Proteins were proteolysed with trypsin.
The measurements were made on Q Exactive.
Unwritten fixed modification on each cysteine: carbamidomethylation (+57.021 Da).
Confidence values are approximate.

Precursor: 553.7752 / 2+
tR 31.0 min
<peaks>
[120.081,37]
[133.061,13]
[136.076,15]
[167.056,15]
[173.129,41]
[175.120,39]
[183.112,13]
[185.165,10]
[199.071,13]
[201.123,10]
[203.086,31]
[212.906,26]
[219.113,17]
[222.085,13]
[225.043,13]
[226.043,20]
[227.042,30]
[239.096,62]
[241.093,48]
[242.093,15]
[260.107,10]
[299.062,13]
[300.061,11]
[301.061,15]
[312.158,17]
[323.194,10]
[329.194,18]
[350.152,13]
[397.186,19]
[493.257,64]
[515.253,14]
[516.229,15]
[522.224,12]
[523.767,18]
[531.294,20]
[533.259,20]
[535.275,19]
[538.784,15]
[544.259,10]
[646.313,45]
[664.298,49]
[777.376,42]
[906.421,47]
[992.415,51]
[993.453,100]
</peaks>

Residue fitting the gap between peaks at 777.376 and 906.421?
The observed gap, 129.045, agrees with the residue mass of glutamate (E), 129.043.

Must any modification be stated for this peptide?
No, nothing to report.

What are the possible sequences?
LSELMQEEK
Conf.: high, 99%

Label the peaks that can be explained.
173.129 a_2; 183.112 b_2-H2O; 201.123 b_2; 312.158 b_3-H2O; 515.253 y_4-H2O; 516.229 y_4-NH3; 533.259 y_4; 664.298 y_5; 777.376 y_6; 906.421 y_7; 993.453 y_8

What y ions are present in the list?
y4, y5, y6, y7 and y8.

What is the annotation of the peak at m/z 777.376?
What appears at m/z 777.376 is y_6, namely the last 6 residues (LMQEEK), charge 1+.